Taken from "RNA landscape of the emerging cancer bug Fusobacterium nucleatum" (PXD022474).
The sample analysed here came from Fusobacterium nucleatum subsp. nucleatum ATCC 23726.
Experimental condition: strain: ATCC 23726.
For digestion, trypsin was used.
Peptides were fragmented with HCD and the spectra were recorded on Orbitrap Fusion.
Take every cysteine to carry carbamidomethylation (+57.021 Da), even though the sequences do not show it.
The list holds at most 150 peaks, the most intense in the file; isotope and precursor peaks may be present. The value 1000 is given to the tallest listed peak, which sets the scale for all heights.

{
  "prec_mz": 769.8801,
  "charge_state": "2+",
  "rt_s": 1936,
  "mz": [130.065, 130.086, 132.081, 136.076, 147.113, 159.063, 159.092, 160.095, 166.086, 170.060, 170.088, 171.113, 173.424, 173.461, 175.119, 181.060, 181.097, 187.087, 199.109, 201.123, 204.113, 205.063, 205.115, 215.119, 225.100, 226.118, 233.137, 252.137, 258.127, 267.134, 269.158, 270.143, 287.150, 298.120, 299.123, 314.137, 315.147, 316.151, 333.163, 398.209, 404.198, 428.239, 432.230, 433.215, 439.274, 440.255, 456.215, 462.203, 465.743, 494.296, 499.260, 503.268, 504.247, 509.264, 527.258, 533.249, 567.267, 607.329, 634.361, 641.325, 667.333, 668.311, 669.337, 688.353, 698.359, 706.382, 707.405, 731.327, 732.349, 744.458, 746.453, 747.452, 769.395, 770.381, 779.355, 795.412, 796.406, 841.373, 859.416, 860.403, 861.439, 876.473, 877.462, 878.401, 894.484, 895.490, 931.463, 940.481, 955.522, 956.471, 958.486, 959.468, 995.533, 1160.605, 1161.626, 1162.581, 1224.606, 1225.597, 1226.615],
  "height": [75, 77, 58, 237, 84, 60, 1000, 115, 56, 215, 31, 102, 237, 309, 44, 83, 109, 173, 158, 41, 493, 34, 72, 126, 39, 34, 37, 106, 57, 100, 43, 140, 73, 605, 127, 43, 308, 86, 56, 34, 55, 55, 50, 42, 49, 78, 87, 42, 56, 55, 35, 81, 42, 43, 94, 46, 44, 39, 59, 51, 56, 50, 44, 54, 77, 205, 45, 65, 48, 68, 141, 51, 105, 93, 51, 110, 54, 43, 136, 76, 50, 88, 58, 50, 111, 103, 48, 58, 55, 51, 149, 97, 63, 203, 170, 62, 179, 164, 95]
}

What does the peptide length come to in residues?
13 residues long.

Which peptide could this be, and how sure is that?
WQPTAWAGM[+15.9949]KVTF
Confidence in the match: very strong

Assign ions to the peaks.
166.086 [y1+]; 267.134 [y2+]; 494.296 [y4+]; 641.325 [y5+]; 698.359 [y6+]; 1224.606 [y11+]; 315.147 [b2+]; 1160.605 [y11-CH4SO+]; 298.120 [b2-NH3+]; 287.150 [a2+]; 252.137 [PTA-H2O internal]; 270.143 [PTA internal]; 404.198 [AGM[+15.9949]K internal]; 432.230 [GM[+15.9949]KV internal]; 527.258 [PTAWA internal]; 159.092 [immonium W]; 160.095 [immonium W iso1]; 299.123 [b2-NH3+ iso1]; 316.151 [b2+ iso1]

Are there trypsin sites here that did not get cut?
1 skipped, after K10.

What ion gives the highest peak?
The peak at m/z 159.092 is the ion immonium W, which here means the immonium ion of tryptophan.

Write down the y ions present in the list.
y1, y2, y4, y5, y6 and y11.

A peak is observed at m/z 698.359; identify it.
The ion y6+ gives the peak at m/z 698.359; it corresponds to the last 6 residues (GMKVTF), charge 1+.